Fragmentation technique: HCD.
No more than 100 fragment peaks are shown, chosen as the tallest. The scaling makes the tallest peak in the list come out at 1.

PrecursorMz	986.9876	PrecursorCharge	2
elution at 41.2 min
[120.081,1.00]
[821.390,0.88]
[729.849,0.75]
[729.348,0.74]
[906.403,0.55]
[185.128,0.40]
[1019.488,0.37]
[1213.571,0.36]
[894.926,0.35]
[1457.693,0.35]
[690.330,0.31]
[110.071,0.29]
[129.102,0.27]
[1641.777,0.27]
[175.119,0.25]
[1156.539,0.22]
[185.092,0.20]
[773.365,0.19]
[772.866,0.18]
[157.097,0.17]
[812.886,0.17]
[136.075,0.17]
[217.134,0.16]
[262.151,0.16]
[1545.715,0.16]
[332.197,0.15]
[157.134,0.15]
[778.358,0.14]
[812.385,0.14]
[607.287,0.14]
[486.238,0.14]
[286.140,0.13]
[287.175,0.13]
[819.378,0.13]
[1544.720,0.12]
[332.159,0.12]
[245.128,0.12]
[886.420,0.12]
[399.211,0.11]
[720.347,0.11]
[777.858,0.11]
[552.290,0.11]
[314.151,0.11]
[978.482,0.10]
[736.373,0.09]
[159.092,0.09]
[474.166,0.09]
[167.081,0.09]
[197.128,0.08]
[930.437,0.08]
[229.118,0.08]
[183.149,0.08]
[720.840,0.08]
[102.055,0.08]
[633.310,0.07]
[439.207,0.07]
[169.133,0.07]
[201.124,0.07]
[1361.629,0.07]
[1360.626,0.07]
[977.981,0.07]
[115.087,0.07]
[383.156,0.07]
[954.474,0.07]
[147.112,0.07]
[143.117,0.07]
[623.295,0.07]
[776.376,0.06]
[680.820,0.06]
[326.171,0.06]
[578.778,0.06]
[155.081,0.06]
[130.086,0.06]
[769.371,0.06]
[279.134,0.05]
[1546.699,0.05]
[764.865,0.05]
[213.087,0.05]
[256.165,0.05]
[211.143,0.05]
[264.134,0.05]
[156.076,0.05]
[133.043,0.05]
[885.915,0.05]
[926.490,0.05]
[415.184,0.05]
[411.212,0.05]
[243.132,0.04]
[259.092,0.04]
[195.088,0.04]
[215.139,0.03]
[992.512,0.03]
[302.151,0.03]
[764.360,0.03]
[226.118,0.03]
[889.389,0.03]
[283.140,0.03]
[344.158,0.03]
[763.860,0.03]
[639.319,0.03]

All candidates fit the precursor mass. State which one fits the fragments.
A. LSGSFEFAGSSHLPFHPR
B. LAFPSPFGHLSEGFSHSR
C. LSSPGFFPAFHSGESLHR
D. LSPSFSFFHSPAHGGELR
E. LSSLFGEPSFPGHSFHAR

B - LAFPSPFGHLSEGFSHSR.

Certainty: confident
Fragment ions: 175.12: y1, 262.15: y2, 399.21: y3, 486.24: y4, 633.31: y5, 690.33: y6, 819.38: y7, 906.40: y8, 1019.49: y9, 1156.54: y10, 578.78: y10^2, 1213.57: y11, 607.29: y11^2, 1360.63: y12, 680.82: y12^2, 1457.69: y13, 729.35: y13^2, 1544.72: y14, 772.87: y14^2, 1641.78: y15, 821.39: y15^2, 894.93: y16^2, 930.44: y17^2, 185.13: b2, 332.20: b3, 954.47: b9, 245.13: y2-NH3, 889.39: y8-NH3, 720.35: y13-H2O^2, 720.84: y13-NH3^2, 763.86: y14-H2O^2, 764.36: y14-NH3^2, 812.39: y15-H2O^2, 812.89: y15-NH3^2, 885.92: y16-H2O^2, 886.42: y16-NH3^2, 157.13: a2, 926.49: a9, 977.98: precursor-H2O^2, 978.48: precursor-NH3^2, 157.10: int(PS-CO), 167.08: int(PS-H2O), 185.09: int(PS), 195.09: int(GH), 201.12: int(LS), 302.15: int(PFG), 314.15: int(FPS-H2O), 332.16: int(FPS), 439.21: int(PFGH), 552.29: int(PFGHL), 623.30: int(PSPFGH), 639.32: int(PFGHLS), 102.06: imm E, 110.07: imm H, 120.08: imm F, 729.85: y13^2 M+1, 764.87: y14-NH3^2 M+1, 773.37: y14^2 M+1, 1361.63: y12 M+1, 1545.72: y14 M+1